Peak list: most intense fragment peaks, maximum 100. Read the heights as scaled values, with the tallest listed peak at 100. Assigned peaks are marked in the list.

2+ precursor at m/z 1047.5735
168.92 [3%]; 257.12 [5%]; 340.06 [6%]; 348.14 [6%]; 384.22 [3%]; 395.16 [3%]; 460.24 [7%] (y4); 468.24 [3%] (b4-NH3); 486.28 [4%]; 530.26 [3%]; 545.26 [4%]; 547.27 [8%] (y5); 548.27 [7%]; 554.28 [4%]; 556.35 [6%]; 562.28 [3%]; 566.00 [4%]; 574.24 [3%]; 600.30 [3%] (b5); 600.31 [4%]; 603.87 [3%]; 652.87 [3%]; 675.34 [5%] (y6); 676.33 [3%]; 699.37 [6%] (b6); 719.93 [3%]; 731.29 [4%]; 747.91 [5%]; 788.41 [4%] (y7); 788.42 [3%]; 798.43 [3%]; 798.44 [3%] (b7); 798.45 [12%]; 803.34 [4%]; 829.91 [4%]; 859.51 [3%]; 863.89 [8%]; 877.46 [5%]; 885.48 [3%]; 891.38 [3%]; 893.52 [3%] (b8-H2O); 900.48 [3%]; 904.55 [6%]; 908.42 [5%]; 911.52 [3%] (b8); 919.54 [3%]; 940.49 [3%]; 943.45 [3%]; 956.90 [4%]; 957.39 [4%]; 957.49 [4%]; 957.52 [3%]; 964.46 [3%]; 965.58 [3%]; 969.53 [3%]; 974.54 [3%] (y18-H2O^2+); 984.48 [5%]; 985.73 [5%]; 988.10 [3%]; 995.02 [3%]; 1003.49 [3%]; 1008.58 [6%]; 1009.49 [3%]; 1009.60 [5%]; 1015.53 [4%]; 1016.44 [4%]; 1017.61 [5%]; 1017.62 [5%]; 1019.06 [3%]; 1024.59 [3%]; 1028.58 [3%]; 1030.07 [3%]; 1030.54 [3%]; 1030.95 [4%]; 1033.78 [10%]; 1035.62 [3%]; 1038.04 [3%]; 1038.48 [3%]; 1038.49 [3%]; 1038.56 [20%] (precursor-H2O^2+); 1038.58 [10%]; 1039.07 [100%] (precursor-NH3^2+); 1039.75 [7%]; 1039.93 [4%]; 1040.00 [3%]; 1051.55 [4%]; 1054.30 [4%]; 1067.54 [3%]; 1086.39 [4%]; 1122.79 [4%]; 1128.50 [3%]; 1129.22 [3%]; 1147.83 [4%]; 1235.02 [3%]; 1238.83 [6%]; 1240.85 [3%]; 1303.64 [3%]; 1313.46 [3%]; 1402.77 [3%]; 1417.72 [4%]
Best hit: QEKVDVVLGPIQLQSPSKE (fairly high)
Mods: none
Elemental formula: C92H156N24O31
Theoretical neutral mass: 2093.1368 Da
Precursor mass error: -2.1 ppm
Bond coverage: 8 of 18
Source protein: Scavenger receptor cysteine-rich domain-containing protein DMBT1 (Dmbt1, Q60997)
Taxon: Mus musculus
Order not fixed by the main ion series: Q1-D5, G9-Q12, P16-E19

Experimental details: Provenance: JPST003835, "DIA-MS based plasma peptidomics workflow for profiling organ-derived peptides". Sample from Mus musculus. Recorded for this sample: material: pancreas; extract: endogenous peptide extract. The samples were not digested with a protease. The experiment used timsTOF HT as its mass spectrometer.